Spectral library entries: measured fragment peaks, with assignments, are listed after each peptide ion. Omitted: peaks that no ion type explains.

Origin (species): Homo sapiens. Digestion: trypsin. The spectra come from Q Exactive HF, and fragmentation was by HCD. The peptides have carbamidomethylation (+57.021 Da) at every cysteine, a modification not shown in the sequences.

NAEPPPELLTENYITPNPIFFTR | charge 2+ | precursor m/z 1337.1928
186.088,22 [b2]
315.132,22 [b3]
324.156,11 [internal EPP]
421.210,27 [internal EPPP]
423.234,17 [y3]
534.296,24 [internal PPPEL]
550.325,11 [internal PPELL]
570.304,23 [y4]
647.378,27 [internal PPPELL]
780.441,29 [y6]
848.429,19 [b8]
877.469,19 [y7-17]
991.539,100 [y8]
1092.588,71 [y9]
1131.584,34 [y19(2+)]
1171.629,28 [y20-17(2+)]
1180.112,74 [y20(2+)]
1205.675,37 [y10]
1368.744,32 [y11]
1482.762,34 [y12]
1483.757,42 [y12 M+1]
1611.792,25 [y13]
1612.797,31 [y13 M+1]
1712.832,38 [y14]
1713.847,73 [y14 M+1]
Confidence in the match: 99%

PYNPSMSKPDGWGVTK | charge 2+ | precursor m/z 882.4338
129.103,17 [y1-18]
130.087,6 [y1-17]
136.076,9 [imm(Y)]
147.113,12 [y1]
212.103,9 [internal NP]
230.154,5 [y2-18]
233.130,58 [a2]
248.162,30 [y2]
261.125,69 [b2]
375.168,100 [b3]
403.164,7 [internal PSMS]
404.256,16 [y4]
472.223,6 [b4]
531.263,15 [internal PSMSK]
559.259,8 [b5]
590.331,5 [y5]
612.281,9 [internal PDGWGV]
646.828,7 [y12(2+)]
647.353,34 [y6]
672.297,6 [b12-17(2+)]
673.277,6 [b6-17]
690.297,6 [b6]
695.349,33 [y13(2+)]
743.362,13 [y14-18(2+)]
752.375,37 [y14(2+)]
777.319,5 [b7]
833.901,10 [y15(2+)]
841.427,6 [y8-18]
859.434,80 [y8]
873.923,14 [p-17(2+)]
905.419,9 [b8]
987.519,16 [y9]
1074.558,28 [y10]
1205.596,13 [y11]
1292.636,12 [y12]
1372.647,6 [y13-17]
1389.679,70 [y13]
1503.711,10 [y14]
Confidence in the match: 99%